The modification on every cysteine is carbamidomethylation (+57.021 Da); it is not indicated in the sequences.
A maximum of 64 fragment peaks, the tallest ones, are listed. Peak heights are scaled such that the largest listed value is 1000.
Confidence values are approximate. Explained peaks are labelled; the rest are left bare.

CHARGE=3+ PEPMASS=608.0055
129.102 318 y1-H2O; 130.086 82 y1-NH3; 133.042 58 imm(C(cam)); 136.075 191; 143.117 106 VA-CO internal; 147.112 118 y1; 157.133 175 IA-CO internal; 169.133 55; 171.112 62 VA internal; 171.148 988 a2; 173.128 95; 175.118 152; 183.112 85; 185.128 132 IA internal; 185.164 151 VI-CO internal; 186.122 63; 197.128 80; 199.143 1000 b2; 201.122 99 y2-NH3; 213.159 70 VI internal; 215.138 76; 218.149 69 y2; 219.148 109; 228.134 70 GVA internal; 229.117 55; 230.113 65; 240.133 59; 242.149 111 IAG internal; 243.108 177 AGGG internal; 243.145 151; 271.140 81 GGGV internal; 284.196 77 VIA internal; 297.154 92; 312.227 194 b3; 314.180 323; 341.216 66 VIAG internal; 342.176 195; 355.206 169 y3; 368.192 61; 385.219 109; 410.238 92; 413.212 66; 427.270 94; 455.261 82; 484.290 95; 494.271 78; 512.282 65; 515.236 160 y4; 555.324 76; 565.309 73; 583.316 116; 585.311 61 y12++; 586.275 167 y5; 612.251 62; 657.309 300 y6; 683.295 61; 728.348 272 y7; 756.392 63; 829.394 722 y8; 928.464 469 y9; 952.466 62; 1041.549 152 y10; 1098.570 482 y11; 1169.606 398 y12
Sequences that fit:
- VVIAGGGVAGLVTAAACHAK (prob. 99%)
Mods: only the fixed ones | Theoretical neutral mass: 1820.9931 Da | Bond coverage: 14 of 19 | From protein: FAD-binding domain-containing protein (PTTT1_LOCUS11460, A0A8J9S2H2) | Species: Phaeodactylum tricornutum | Order taken from the database: A4-V8

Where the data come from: This one is from Phaeodactylum tricornutum. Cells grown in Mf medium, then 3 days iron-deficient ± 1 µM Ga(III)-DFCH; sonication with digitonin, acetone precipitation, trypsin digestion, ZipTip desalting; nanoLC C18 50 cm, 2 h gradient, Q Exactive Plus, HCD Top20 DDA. Digestion: trypsin. Spectrometer: Q Exactive Plus.